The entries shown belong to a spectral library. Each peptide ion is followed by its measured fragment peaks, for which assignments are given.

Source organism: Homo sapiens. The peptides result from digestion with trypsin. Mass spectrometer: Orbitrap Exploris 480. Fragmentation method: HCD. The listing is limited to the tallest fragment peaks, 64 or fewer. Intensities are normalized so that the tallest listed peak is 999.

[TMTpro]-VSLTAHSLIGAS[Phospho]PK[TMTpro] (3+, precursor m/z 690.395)
1662.931; 90
1126.640; 67
1125.651; 103
1058.660; 76 (y8-H3PO4)
1040.602; 65
953.454; 113
908.026; 154
907.519; 77
906.018; 112
905.017; 61
858.536; 210 (y6-H3PO4)
840.365; 80
776.484; 716 (b5)
775.480; 60
763.461; 81
758.474; 181 (b5-H2O)
751.396; 88
748.482; 63
745.455; 266 (y5-H3PO4)
705.449; 344 (b4)
688.432; 185 (y4-H3PO4)
687.436; 125 (b4-H2O)
663.396; 63
662.403; 202
657.390; 104
651.729; 79
650.391; 89
641.385; 295
617.397; 227 (y3-H3PO4)
604.398; 166 (b3)
594.858; 73
589.364; 124
577.333; 203
557.334; 164 (b8^2)
548.374; 793 (y2)
548.327; 275 (b8-H2O^2)
544.782; 74
543.333; 105
534.333; 149
500.791; 774 (b7^2)
500.291; 118
491.786; 923 (b7-H2O^2)
491.319; 60 (b2)
486.795; 209
485.786; 92
476.782; 75
457.275; 419 (b6^2)
451.321; 357 (y1)
443.279; 175
404.282; 97 (b1)
388.288; 228
344.222; 106
323.225; 143
305.214; 305 (tag ion)
230.170; 164
225.099; 94 (internal HS)
197.129; 60
195.076; 60
175.119; 110
155.081; 72
136.076; 71
120.081; 264
115.087; 73
110.071; 999 (immonium H)
Conf.: high, 99%

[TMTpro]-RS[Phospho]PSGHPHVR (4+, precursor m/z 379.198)
1408.497; 35
789.418; 92 (y7)
743.401; 32
725.391; 64
724.384; 51
702.382; 63 (y6)
570.360; 92
530.339; 55 (b2-H3PO4)
508.299; 865 (y4)
503.744; 45 (b6^2)
491.273; 115 (y4-NH3)
489.747; 116
463.760; 153
454.754; 49 (b6-H3PO4^2)
451.320; 36
449.763; 309
444.289; 46
443.736; 37 (y8^2)
440.759; 198
432.247; 62
431.754; 34
429.862; 34
426.209; 106 (b5-H2O^2)
411.246; 903 (y3)
397.698; 121 (b4-H2O^2)
395.232; 95
394.221; 84 (y3-NH3)
386.227; 136 (b5-H3PO4^2)
381.234; 81
377.221; 33
375.220; 41
374.218; 41
359.207; 42
351.177; 64
326.834; 88
314.661; 163 (b2^2)
314.199; 56 (b3-H3PO4^2)
305.215; 61 (tag ion)
300.663; 219
300.178; 47
282.120; 35 (internal SGH)
274.188; 381 (y2)
265.672; 289 (b2-H3PO4^2)
260.680; 115
257.161; 43 (y2-NH3)
254.654; 553 (y4^2)
251.676; 48
248.194; 38
245.648; 32
241.485; 34
237.135; 70 (internal HV)
235.119; 243 (internal HP)
231.161; 174 (b1^2)
209.140; 63 (internal HV-CO)
207.124; 97 (internal HP-CO)
206.127; 273 (y3^2)
188.092; 33
175.119; 329 (y1)
167.093; 83
166.062; 75
162.103; 49
142.086; 37
115.087; 37
110.071; 999 (immonium H)
Conf.: high, 99%

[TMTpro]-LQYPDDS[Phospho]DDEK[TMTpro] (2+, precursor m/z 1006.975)
1779.847; 70
1773.833; 116
1761.821; 114
1760.850; 173
1758.840; 176
1757.815; 97
1754.834; 178
1498.675; 118
1481.674; 103
1480.643; 168
1370.611; 148
1336.607; 107
1224.565; 107
1207.545; 595 (y8-H3PO4 isotope)
1206.549; 410 (y8-H3PO4)
1189.547; 75
1110.506; 82
1037.530; 119 (b6 isotope)
1036.523; 110 (b6)
994.470; 196 (y6-H3PO4)
967.494; 229
958.485; 889
950.469; 76
949.482; 147
921.498; 175 (b5)
879.441; 243 (y5-H3PO4)
803.464; 73
732.421; 88
709.422; 593 (b3)
695.388; 252 (y3)
681.427; 298 (a3)
662.369; 75
633.353; 187
604.278; 77
580.363; 465 (y2)
577.323; 70
554.871; 80
546.358; 999 (b2)
518.362; 151 (a2)
489.235; 73
451.320; 692 (y1)
433.274; 87
418.299; 828 (b1)
390.303; 356 (a1)
388.286; 310
376.254; 71
305.215; 842 (tag ion)
262.150; 92
235.119; 70
233.181; 218
232.177; 126
230.170; 579
204.087; 163
186.076; 86
185.092; 78
175.119; 133
173.150; 73
168.066; 196
167.081; 111
155.082; 107
144.066; 79
138.055; 483
136.076; 117 (immonium Y)
110.071; 266
Conf.: high, 99%

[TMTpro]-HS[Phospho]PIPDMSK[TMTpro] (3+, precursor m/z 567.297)
881.473; 471 (y5)
863.462; 34 (y5-H2O)
791.415; 65
784.420; 320 (y4)
739.444; 39
721.432; 82 (b4-H3PO4)
711.447; 42
693.437; 238
680.436; 48
679.431; 29
677.357; 29
669.392; 433 (y3)
608.348; 186 (b3-H3PO4)
580.354; 28
577.268; 30
565.411; 45
564.406; 42
548.373; 161
538.352; 454 (y2)
529.307; 68
518.312; 58
511.295; 780 (b2-H3PO4)
510.291; 35
468.278; 43
462.224; 29
461.976; 36
452.284; 57
451.320; 490 (y1)
442.273; 213 (b1)
441.240; 83 (y5^2)
420.241; 32
414.278; 56 (a1)
396.210; 310
392.248; 30
388.289; 85
361.220; 51 (b4-H3PO4^2)
353.666; 29 (b3^2)
347.222; 999
347.195; 50
346.720; 35
344.127; 34 (internal PDM)
323.226; 53
305.214; 208 (tag ion)
305.140; 89 (b2^2)
304.678; 430 (b3-H3PO4^2)
290.680; 429
290.180; 32
274.691; 77
256.151; 198 (b2-H3PO4^2)
252.170; 37
248.194; 40
237.174; 70
233.181; 45
232.177; 31
230.171; 77
221.641; 67 (b1^2)
213.087; 315 (internal PD)
207.643; 39
185.092; 176 (internal PD-CO)
183.149; 225
175.119; 55
167.082; 38
136.076; 36
110.071; 346 (immonium H)
Conf.: high, 99%

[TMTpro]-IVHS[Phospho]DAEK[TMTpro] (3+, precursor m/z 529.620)
1180.632; 46
1178.629; 45
1176.626; 27
1168.593; 66
1166.595; 41
1071.575; 30 (y7-H3PO4)
1038.554; 46 (b7-H3PO4)
972.507; 108 (y6-H3PO4)
863.443; 75
853.458; 56
838.474; 71 (b5-H3PO4)
835.448; 207 (y5-H3PO4)
815.380; 27
812.371; 41
766.426; 121 (y4)
678.339; 27
667.378; 88
666.876; 56
664.869; 134
664.370; 72
655.862; 25
654.426; 53 (b3)
651.401; 238 (y3)
630.355; 31
626.430; 26 (a3)
592.833; 53
580.363; 260 (y2)
562.353; 61 (y2-H2O)
536.291; 95 (y7-H3PO4^2)
522.195; 44
519.781; 102 (b7-H3PO4^2)
517.367; 930 (b2)
516.363; 31
505.783; 46
502.964; 25
496.961; 279 (parent-H3PO4^3)
490.957; 34
489.372; 73 (a2)
486.757; 247 (y6-H3PO4^2)
468.729; 158 (b5^2)
455.260; 97 (b6-H3PO4^2)
451.320; 322 (y1)
441.262; 57
428.746; 68
421.183; 28
419.741; 491 (b5-H3PO4^2)
418.299; 679 (b1)
411.216; 30 (b4^2)
390.304; 194 (a1)
388.288; 74
383.748; 140
362.227; 105 (b4-H3PO4^2)
327.717; 114 (b3^2)
322.115; 77
306.156; 26
305.215; 146 (tag ion)
256.093; 48
237.135; 73 (internal VH)
233.181; 37
232.177; 28
230.171; 71
207.088; 27
166.061; 24
110.071; 999 (immonium H)
Conf.: high, 99%